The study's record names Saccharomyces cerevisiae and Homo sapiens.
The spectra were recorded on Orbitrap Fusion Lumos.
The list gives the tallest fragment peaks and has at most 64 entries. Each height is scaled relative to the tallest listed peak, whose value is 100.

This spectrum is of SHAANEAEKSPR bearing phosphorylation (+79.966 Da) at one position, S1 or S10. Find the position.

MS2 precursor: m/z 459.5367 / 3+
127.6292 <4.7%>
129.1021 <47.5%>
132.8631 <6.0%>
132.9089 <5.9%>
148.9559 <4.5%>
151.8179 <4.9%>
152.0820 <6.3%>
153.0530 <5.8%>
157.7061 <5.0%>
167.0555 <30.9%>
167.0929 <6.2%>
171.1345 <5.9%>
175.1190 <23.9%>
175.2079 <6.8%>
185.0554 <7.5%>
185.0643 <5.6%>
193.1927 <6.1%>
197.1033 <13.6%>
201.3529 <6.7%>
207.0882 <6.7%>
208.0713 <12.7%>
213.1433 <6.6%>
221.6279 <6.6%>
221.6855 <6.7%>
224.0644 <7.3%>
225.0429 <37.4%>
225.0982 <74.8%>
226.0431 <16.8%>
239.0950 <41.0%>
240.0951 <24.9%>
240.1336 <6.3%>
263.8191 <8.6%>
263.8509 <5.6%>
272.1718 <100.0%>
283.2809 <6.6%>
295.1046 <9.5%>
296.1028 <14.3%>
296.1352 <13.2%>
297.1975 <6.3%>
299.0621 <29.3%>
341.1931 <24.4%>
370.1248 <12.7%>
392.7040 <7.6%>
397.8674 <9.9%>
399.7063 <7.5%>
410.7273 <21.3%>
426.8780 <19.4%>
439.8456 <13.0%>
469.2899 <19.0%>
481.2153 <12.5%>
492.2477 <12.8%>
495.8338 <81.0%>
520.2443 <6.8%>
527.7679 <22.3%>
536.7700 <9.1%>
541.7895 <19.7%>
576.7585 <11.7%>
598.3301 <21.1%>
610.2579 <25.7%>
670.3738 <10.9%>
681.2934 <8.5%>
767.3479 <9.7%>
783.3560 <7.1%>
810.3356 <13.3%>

The modified residue is S10: SHAANEAEKS[Phospho]PR. b2 at 225.0982, b6 at 610.2579 and b8 at 810.3356: consistent with S10, not with S1.

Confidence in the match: 99%
Peak annotations: 175.1190 y1 | 197.1033 a2 | 207.0882 b2-H2O | 225.0982 b2 | 272.1718 y2 | 296.1028 int. KS[Phospho] | 296.1352 b3 | 341.1931 y3-H3PO4 | 399.7063 y7-H3PO4 2+ | 426.8780 p-H3PO4 3+ | 469.2899 y4-H3PO4 | 481.2153 b5 | 492.2477 y9-H3PO4 2+ | 527.7679 y10-H3PO4 2+ | 576.7585 y10 2+ | 598.3301 y5-H3PO4 | 610.2579 b6 | 681.2934 b7 | 767.3479 y6 | 810.3356 b8